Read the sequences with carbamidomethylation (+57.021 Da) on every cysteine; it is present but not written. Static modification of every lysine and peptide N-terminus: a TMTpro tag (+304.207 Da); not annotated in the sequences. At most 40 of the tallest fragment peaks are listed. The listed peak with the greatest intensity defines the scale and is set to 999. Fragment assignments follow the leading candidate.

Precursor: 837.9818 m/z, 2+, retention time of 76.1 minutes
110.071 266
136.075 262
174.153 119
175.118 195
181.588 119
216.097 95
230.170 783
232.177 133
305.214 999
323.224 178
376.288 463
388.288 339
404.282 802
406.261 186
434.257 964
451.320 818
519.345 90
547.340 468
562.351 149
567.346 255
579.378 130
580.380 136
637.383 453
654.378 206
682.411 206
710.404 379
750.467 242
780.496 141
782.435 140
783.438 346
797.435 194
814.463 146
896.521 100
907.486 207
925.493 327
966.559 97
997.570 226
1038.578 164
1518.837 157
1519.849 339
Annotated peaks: y1 = 451.320 | y3 = 637.383 | y4 = 750.467 | b1 = 434.257 | b2 = 547.340 | b3 = 710.404 | b4 = 797.435 | b5 = 925.493 | b6 = 1038.578 | y2-H2O = 562.351 | b5-H2O = 907.486 | a1 = 406.261 | a2 = 519.345 | a3 = 682.411 | int(SQ) = 216.097 | immonium Y = 136.075 | tag ion = 305.214
Peptide call: ELYSQLGEK [very high, 99%]
Theoretical neutral mass: 1673.9485 Da; Order not fixed by the main ion series: G7-E8

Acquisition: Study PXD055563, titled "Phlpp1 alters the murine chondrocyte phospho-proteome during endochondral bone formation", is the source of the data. Taxonomy: Mus musculus. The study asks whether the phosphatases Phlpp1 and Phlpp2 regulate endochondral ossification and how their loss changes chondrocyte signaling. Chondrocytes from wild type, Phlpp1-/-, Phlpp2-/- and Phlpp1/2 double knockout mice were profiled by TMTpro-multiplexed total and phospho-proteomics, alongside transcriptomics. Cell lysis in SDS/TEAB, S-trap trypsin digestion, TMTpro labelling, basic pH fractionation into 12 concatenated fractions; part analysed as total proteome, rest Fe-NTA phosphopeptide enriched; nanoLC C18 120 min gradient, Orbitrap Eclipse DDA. Digestion of the proteins employed trypsin.